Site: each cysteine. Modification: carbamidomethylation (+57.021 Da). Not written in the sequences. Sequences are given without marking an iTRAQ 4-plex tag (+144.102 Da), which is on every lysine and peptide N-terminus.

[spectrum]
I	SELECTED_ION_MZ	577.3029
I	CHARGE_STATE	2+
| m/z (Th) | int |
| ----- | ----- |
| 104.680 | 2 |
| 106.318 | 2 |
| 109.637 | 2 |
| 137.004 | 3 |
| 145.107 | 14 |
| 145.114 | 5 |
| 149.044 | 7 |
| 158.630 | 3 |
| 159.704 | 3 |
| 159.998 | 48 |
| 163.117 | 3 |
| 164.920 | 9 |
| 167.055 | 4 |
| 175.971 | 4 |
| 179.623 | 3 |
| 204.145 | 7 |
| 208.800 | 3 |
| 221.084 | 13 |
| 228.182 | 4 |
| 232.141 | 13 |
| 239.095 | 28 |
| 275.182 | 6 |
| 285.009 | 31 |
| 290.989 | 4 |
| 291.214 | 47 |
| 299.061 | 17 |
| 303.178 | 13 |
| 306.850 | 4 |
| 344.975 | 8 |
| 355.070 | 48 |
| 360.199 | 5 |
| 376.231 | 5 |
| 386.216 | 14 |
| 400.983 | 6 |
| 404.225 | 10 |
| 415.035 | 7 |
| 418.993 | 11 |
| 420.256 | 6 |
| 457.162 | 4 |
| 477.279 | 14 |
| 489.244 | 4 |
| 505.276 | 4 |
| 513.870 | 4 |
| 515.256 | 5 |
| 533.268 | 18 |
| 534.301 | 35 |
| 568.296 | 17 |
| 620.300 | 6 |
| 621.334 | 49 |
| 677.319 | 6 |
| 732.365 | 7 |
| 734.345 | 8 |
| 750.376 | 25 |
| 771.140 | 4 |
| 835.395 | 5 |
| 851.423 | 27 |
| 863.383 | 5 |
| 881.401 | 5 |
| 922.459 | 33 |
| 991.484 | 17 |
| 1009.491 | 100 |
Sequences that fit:
1. SATESGGEK - 99%
Modifications: only the fixed ones
Intensity explained: 47%
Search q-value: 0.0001
Cleavage: one end was not made by the enzyme
Interpreted peaks:
291.21 → y1
420.26 → y2
477.28 → y3
534.30 → y4
621.33 → y5
750.38 → y6
851.42 → y7
922.46 → y8
232.14 → b1
303.18 → b2
404.23 → b3
533.27 → b4
620.30 → b5
677.32 → b6
734.35 → b7
863.38 → b8
732.37 → y6-18
386.22 → b3-18
515.26 → b4-18
204.15 → a1
275.18 → a2
376.23 → a3
505.28 → a4
835.40 → a8
568.30 → p-18^2

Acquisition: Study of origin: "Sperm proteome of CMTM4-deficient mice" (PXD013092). Organism: Mus musculus. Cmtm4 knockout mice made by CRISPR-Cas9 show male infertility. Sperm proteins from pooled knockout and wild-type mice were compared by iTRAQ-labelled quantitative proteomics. Recorded for this sample: material: sperm; itraq mix: Cmtm4 knockout and wild type. Peptides were generated by digestion with trypsin. Recorded on Q Exactive.